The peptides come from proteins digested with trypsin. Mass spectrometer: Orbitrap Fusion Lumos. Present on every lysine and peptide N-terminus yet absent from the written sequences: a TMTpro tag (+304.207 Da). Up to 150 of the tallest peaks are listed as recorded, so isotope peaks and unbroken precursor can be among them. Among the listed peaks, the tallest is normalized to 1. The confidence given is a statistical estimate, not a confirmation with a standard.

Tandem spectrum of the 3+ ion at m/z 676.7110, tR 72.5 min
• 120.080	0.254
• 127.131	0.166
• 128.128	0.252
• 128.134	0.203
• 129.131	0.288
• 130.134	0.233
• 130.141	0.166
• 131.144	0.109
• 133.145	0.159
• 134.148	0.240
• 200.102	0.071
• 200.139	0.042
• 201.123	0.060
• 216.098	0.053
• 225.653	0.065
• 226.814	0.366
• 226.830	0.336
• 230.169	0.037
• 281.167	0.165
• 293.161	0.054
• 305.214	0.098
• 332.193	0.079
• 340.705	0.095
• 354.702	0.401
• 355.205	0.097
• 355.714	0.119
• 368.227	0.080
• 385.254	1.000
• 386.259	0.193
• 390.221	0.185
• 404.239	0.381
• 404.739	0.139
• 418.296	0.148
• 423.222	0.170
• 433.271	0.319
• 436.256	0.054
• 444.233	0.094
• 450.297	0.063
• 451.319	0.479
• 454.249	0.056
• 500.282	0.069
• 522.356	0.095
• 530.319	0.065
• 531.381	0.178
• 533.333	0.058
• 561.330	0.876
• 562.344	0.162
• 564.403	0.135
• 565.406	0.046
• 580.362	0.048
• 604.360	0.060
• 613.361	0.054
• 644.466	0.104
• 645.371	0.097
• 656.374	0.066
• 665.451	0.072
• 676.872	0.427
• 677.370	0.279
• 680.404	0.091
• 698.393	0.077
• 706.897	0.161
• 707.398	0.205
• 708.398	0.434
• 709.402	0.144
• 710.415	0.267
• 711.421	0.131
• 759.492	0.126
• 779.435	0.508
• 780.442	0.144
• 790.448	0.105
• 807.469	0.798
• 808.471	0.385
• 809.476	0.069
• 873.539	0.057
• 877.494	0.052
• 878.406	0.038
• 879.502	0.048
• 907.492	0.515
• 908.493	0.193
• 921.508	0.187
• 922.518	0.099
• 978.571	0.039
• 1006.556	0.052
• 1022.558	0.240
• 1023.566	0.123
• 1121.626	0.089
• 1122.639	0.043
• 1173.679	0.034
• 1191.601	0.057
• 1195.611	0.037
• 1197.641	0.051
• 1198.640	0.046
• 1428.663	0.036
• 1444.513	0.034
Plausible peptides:
- QQFAQVTNPPIDPLR (prob. 99%)
Precursor mass error: -0.6 ppm
Matched intensity: 65%
Bond coverage: 12 of 14
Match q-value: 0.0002
Order taken from the database: P13-R15
Fragment annotation: y3 (385.254) | y4 (500.282) | y5 (613.361) | y6 (710.415) | y6^2 (355.714) | y7 (807.469) | y7^2 (404.239) | y8 (921.508) | y9 (1022.558) | y10 (1121.626) | b1 (433.271) | b2 (561.330) | b3 (708.398) | b4 (779.435) | b5 (907.492) | b6 (1006.556) | y3-17 (368.227) | y7-17 (790.448) | a2 (533.333) | a3 (680.404) | a5 (879.502) | a6 (978.571) | int AQ (200.102) | int VT (201.123) | int TN (216.098) | int PPID (423.222) | Imm-F (120.080) | tag ion (305.214) | reporter (127.131) | reporter (128.128) | reporter (128.134) | reporter (129.131) | reporter (130.134) | reporter (130.141) | reporter (131.144) | reporter (133.145) | reporter (134.148) | y3 iso1 (386.259) | y7^2 iso1 (404.739) | b3 iso1 (709.402) | y6 iso1 (711.421) | b4 iso1 (780.442) | y7 iso1 (808.471) | y7 iso2 (809.476) | b5 iso1 (908.493) | y8 iso1 (922.518) | y9 iso1 (1023.566) | y10 iso1 (1122.639)